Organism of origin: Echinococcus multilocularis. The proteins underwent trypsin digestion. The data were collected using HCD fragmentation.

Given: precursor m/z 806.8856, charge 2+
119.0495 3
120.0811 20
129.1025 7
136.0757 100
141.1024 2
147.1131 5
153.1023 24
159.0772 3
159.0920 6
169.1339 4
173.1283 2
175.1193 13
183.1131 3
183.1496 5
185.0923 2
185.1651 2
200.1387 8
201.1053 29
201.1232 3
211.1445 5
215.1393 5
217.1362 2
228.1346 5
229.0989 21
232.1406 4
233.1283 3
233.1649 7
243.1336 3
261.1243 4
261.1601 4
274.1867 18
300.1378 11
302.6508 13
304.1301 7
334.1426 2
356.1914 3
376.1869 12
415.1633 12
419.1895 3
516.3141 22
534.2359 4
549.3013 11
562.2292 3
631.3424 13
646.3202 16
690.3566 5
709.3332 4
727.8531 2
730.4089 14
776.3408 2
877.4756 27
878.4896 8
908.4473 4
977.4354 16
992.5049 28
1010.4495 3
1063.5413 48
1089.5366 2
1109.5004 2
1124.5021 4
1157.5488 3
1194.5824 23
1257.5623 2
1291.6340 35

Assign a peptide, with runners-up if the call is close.
ASYPMADFVDLEVR, 0.99

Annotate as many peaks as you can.
175.12,y1
274.19,y2
516.31,y4
631.34,y5
730.41,y6
877.48,y7
992.50,y8
1063.54,y9
1194.58,y10
1291.63,y11
646.32,y11++
727.85,y12++
159.08,b2
419.19,b4
304.13,b3-H2O
201.11,int PM-CO
215.14,int LE-CO
229.10,int PM
233.13,int YP-CO
243.13,int LE
261.12,int YP
300.14,int PMA
334.14,int ADF
415.16,int PMAD
562.23,int PMADF
120.08,imm. F
136.08,imm. Y